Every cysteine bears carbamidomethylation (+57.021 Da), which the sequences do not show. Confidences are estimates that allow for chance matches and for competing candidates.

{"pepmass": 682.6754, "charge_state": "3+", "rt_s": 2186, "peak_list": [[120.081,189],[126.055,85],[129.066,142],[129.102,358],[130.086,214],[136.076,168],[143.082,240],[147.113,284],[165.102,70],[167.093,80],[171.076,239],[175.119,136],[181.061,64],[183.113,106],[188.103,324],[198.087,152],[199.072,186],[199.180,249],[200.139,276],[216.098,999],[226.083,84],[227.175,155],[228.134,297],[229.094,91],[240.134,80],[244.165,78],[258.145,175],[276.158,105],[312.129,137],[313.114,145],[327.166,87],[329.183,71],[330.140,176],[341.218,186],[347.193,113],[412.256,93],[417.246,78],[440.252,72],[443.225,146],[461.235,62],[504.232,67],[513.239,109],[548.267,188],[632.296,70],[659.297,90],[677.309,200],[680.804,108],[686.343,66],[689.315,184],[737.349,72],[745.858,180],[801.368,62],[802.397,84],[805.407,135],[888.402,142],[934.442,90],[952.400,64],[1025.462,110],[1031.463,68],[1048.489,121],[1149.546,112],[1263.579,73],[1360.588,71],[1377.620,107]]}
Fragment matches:
216.098 → b2
129.102 → y1-H2O
188.103 → a2
228.134 → internal NL
147.113 → y1
200.139 → internal NL-CO
199.180 → internal LL-CO
130.086 → y1-NH3
677.309 → y6
548.267 → y5
341.218 → internal NLL
199.072 → b2-NH3
689.315 → y12(2+)
745.858 → y13(2+)
330.140 → b3
258.145 → y2-H2O
227.175 → internal LL
198.087 → b2-H2O
443.225 → b4
313.114 → b3-NH3
312.129 → b3-H2O
805.407 → y7
1048.489 → y9
347.193 → y3
1149.546 → y10
680.804 → y12-NH3(2+)
1377.620 → y12
276.158 → y2
229.094 → internal NN
659.297 → y6-H2O
934.442 → y8
802.397 → y14(2+)
1263.579 → y11
737.349 → y13-NH3(2+)
1360.588 → y12-NH3
329.183 → y3-H2O
632.296 → y11(2+)
1031.463 → y9-NH3
461.235 → y4
Hits:
* NTNLLLNNTNEKESNAEK, 99%
Modified residues: none
Formula: C83H140N26O34
Calculated mass: 2045.0025 Da
Precursor mass error: +0.9 ppm
Intensity explained: 72%
Bonds covered: 16 of 17
Protein match: Pallilysin beta barrel domain-containing protein (TDE_0840, Q73PF9)
Location: 373-390
Taxon: Treponema denticola
Residues the ladder does not order: N1-T2

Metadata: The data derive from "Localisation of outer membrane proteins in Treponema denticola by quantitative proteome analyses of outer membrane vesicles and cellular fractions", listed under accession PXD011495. Source organism: Treponema denticola ATCC 35405. Sample details: strain: ATCC 35405. Peptides were generated by digestion with trypsin. The peptides were measured on Q Exactive.